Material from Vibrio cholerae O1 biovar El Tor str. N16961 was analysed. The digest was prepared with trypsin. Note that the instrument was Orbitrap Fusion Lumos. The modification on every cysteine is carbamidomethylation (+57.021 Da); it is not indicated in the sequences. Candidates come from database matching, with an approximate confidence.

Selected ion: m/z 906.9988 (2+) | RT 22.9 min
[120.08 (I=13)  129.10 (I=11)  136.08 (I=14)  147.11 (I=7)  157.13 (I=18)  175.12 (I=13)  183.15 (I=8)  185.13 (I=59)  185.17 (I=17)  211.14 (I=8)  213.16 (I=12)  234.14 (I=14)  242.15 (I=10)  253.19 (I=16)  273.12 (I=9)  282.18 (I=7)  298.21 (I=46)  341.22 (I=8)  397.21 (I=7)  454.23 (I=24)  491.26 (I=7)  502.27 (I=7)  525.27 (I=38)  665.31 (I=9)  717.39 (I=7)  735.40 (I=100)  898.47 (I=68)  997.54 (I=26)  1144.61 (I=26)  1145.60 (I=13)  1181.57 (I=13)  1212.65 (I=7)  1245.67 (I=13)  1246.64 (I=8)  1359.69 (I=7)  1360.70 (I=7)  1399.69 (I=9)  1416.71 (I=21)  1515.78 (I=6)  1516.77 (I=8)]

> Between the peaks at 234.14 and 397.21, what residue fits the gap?
A gap of 163.07 fits tyrosine (Y), residue mass 163.06.

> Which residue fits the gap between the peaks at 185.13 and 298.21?
Spacing 113.08 -> leucine or isoleucine (L/I), residue mass 113.08.

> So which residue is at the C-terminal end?
That is lysine (K).

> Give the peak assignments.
{"y1": 147.11, "y2": 234.14, "y3": 397.21, "y4": 454.23, "y5": 525.27, "y7": 735.40, "y8": 898.47, "y9": 997.54, "y10": 1144.61, "y11": 1245.67, "y12": 1359.69, "y13": 1416.71, "y14": 1515.78, "b2": 185.13, "b3": 298.21, "y1-18": 129.10, "y7-18": 717.39, "y13-17": 1399.69, "a2": 157.13, "internal-PI-28": 183.15, "internal-IV-28": 185.17, "internal-PI": 211.14, "internal-IV": 213.16, "internal-IAG": 242.15, "internal-GNT": 273.12, "internal-PIA": 282.18, "internal-AIVG": 341.22, "internal-PIAGY": 502.27, "immonium F": 120.08, "immonium Y": 136.08, "y12 iso1": 1360.70}

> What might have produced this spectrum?
* LAIVGNTFVYPIAGYSK	99%